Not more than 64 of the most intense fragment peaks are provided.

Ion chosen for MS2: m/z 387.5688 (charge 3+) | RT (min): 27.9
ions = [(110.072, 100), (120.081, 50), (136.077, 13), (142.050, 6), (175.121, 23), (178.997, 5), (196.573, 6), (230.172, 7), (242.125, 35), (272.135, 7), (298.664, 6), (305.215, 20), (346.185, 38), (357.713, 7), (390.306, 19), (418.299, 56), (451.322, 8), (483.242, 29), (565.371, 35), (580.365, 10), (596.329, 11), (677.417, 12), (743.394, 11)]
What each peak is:
Imm-H: 110.072
Imm-F: 120.081
y1: 175.121
y4(2+): 242.125
y2-NH3: 272.135
y5(2+): 298.664
whole tag: 305.215
y3: 346.185
a1: 390.306
b1: 418.299
y4: 483.242
b2: 565.371
y5: 596.329
y6: 743.394
Matches:
* [TMTpro]-IFLHGNR (possible)
* [TMTpro]-LFLHGNR (possible)

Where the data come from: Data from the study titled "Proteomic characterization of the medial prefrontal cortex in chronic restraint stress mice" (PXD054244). The material is from Mus musculus. Sample details: material: medial prefrontal cortex. Cleavage enzyme: trypsin. Instrument: Orbitrap Fusion Lumos.